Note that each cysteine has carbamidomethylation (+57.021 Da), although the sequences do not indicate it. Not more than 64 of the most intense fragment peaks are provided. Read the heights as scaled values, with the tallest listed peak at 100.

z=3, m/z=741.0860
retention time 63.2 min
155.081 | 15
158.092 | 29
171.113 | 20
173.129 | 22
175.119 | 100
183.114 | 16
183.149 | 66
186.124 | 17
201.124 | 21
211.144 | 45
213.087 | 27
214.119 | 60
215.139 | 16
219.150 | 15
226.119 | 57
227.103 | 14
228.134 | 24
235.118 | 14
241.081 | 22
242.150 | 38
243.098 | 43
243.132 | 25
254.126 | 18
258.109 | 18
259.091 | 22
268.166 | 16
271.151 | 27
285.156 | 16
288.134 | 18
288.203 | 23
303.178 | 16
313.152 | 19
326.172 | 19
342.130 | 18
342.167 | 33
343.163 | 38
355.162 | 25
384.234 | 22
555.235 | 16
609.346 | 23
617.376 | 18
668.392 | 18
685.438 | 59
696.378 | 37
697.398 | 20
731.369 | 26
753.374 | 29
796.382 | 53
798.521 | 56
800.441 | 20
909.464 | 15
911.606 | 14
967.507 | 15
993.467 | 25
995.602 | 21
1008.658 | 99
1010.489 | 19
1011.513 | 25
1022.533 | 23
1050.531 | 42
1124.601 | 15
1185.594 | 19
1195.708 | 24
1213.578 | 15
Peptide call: NRLPQSPQEYPILGLNLLR (99%)
Monoisotopic mass: 2220.2379 Da
Cleavages seen: 11 of 18
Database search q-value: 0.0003
Observed mass: 2220.236 Da
Order taken from the database: N1-R2, P4-Q5, P7-E9, G14-L17
Matched peaks: 175.119 = y1 | 1008.658 = y9 | 685.438 = y6 | 798.521 = y7 | 1050.531 = b9 | 696.378 = b6 | 158.092 = y1-NH3 | 271.151 = b2 | 355.162 = PQE internal | 609.346 = b5 | 288.203 = y2 | 1022.533 = a9 | 384.234 = b3 | 313.152 = PQS internal | 254.126 = b2-NH3 | 285.156 = GLN internal | 911.606 = y8

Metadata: Digested with trypsin. Fragmentation was carried out by HCD.